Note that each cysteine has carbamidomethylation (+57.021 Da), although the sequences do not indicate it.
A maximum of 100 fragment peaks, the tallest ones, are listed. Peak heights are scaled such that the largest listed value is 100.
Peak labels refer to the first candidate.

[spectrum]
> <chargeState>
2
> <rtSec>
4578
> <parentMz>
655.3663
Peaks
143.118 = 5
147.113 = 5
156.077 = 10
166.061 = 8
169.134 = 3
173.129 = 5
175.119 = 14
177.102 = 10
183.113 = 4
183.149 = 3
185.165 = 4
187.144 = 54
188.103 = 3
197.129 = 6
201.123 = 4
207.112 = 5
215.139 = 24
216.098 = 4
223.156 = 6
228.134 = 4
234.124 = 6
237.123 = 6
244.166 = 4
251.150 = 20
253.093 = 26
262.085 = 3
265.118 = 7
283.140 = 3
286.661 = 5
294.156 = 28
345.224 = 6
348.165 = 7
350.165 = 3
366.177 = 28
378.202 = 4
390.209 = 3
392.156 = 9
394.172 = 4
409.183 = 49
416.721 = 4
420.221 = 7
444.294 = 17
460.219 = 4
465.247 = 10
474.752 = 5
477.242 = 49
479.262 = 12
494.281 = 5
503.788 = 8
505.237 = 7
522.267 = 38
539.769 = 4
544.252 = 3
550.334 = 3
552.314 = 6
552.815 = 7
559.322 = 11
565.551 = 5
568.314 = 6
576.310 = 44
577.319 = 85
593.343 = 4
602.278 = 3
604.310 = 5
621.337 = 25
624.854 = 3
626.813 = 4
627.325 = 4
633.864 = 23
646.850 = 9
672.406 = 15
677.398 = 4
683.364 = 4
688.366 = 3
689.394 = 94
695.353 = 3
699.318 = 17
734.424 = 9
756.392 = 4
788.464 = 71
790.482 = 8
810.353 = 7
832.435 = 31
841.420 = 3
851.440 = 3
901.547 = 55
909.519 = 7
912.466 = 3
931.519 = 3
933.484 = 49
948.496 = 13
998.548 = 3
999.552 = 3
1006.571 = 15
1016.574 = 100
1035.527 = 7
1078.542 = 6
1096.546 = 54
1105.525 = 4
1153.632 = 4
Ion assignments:
175.119: y1
420.221: y4
477.242: y5
576.310: y6
689.394: y7
788.464: y8
901.547: y9
1016.574: y10
1153.632: y11
577.319: y11 2+
294.156: b2
409.183: b3
522.267: b4
621.337: b5
734.424: b6
568.314: b11 2+
460.219: y5-NH3
999.552: y10-NH3
593.343: a5
646.850: parent-NH3 2+
253.093: internal HD
366.177: internal HDI
465.247: internal HDIV
Putative IDs: {"[Carbamyl]-IHDIVLVGGSTR": "50%", "[Carbamyl]-IHDLVLVGGSTR": "50%"}
Mass alone cannot separate the I and L versions.
Precursor neutral mass: 1308.718 Da

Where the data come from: Material from Homo sapiens was analysed. Conditions of this sample: strain: NB4; material: cells; medium: RPMI-1640; method: label-free nanoLC-MS/MS, Q Exactive, Top10 HCD. For digestion, trypsin was used. Fragmentation | HCD.